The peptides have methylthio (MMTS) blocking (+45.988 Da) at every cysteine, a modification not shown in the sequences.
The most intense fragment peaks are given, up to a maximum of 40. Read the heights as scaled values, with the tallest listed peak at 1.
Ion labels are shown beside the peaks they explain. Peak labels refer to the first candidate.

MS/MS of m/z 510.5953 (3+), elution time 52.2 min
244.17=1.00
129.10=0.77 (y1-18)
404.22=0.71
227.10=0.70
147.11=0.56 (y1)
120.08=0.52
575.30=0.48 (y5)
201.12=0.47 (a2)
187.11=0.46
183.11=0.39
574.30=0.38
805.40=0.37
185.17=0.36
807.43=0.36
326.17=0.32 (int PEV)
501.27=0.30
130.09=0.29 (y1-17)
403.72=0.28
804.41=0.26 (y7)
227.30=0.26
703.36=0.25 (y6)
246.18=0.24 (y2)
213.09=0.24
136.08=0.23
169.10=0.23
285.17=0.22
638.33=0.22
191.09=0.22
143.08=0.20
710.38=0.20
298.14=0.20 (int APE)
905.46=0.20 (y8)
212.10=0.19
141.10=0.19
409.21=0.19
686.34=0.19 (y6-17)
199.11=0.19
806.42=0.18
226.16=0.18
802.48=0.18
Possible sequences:
- EVAPEVTTQAEEVK | 0.90
Modifications: none; Chemical formula: C65H108N16O26; Monoisotopic mass: 1528.7621 Da; Share of listed intensity explained: 32%; Bond coverage: 6 of 13; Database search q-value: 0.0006; Precursor neutral mass: 1528.764 Da; Order not fixed by the main ion series: E1-V6, A10-E12

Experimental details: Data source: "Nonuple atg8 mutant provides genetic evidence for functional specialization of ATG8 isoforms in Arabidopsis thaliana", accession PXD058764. Sample from Arabidopsis thaliana. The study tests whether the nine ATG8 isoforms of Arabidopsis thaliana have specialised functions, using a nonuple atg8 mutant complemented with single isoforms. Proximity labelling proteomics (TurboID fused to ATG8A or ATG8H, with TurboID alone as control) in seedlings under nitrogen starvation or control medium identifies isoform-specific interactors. Sample conditions: strain: Col-0; material: seedlings, 7-day-old; extract: streptavidin pull-down of biotinylated proteins, on-bead trypsin digest. Protein digestion was performed with trypsin. The fragmentation method was HCD, and the measurements were made on Orbitrap Exploris 480.